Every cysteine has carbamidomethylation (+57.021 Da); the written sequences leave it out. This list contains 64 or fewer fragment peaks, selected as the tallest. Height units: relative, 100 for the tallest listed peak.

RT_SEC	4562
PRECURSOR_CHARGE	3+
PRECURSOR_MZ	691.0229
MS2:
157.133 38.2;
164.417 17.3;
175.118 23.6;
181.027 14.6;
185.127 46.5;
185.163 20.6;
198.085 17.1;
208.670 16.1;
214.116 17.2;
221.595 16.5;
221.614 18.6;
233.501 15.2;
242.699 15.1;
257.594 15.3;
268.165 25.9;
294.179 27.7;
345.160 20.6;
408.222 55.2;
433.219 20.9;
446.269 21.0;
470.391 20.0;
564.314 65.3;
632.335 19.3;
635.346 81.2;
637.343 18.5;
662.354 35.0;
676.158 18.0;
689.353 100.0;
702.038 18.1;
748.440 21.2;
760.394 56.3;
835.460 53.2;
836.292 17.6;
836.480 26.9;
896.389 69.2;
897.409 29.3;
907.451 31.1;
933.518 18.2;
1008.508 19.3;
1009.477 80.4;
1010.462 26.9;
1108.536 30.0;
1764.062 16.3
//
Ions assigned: 294.18 -> y2; 408.22 -> y3; 564.31 -> y5; 635.35 -> y6; 748.44 -> y7; 835.46 -> y8; 185.13 -> b2; 345.16 -> b3; 896.39 -> b8; 1009.48 -> b9; 1108.54 -> b10; 157.13 -> a2; 214.12 -> internal-VN
Assignment: IACEIHDGLVQSLAGVNFK [99%]
Elemental formula: C91H147N25O28S
Monoisotopic mass: 2070.0568 Da
Bonds covered: 11 of 18
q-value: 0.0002
From protein: Putative Histidine kinase with N-terminal NAD-binding region (NITMOv2_0123, A0A0K2G6J5)
Residues: 161-179

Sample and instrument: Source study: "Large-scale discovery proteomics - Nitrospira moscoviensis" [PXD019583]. In terms of species, the sample is from Nitrospira moscoviensis. Experimental condition: run type: fraction series; strain: M-1; genome: NZ_CP011801.1; material: cells; medium: NOB mineral salts medium with nitrite; setting: membrane bioreactor, steady state; extract: soluble protein fraction, high pH reversed-phase fractionated; fraction: high pH fraction 7. Digested with trypsin. The measurements were made on Q Exactive.